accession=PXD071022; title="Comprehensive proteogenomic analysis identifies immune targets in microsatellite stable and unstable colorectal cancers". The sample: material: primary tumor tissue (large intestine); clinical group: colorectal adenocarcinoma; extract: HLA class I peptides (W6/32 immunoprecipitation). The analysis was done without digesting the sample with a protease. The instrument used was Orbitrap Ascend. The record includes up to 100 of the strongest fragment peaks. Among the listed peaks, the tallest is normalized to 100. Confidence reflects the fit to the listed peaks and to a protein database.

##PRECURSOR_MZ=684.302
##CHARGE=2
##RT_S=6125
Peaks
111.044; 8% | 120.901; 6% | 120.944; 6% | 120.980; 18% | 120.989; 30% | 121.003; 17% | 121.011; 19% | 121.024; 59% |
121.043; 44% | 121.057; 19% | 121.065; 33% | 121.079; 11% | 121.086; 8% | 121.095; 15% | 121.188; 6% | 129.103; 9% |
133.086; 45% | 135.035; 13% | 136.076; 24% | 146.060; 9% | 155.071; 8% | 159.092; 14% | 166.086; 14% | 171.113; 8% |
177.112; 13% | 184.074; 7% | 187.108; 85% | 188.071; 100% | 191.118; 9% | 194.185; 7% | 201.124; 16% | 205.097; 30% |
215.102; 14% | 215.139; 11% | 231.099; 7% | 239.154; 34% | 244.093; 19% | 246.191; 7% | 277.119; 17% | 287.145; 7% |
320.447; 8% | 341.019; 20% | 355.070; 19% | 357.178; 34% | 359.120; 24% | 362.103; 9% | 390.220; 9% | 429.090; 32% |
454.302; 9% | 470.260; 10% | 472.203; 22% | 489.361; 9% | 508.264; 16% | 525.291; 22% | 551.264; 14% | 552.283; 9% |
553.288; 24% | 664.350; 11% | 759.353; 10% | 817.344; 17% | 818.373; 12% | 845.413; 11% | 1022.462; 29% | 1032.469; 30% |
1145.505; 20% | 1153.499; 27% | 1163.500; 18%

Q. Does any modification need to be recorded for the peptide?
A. No modification to report.

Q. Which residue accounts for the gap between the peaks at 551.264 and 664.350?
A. The interval measures 113.086 and matches leucine or isoleucine (L/I), residue mass 113.084.

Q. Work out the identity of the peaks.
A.
159.092 → immonium W
187.108 → a2+
205.097 → y1+
215.102 → b2+
357.178 → internal-DQL
359.120 → internal-DDQ
362.103 → internal-MDD
472.203 → internal-DDQL
551.264 → y4+
664.350 → y5+
817.344 → b7+
1022.462 → y8+
1032.469 → b9+
1145.505 → b10-H2O+
1153.499 → y9+
1163.500 → b10+

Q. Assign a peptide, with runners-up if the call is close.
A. DVMDDQLKSMW
Match probability: 99%
Close rivals: -

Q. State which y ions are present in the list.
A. y1, y4, y5, y8 and y9.

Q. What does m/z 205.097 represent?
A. The ion at m/z 205.097 is y1+, corresponding to the last residue (W), charge 1+.

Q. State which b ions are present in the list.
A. b2, b7, b9 and b10.

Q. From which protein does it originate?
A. Protein virilizer homolog (VIRMA, Q69YN4), residues 1522 to 1532.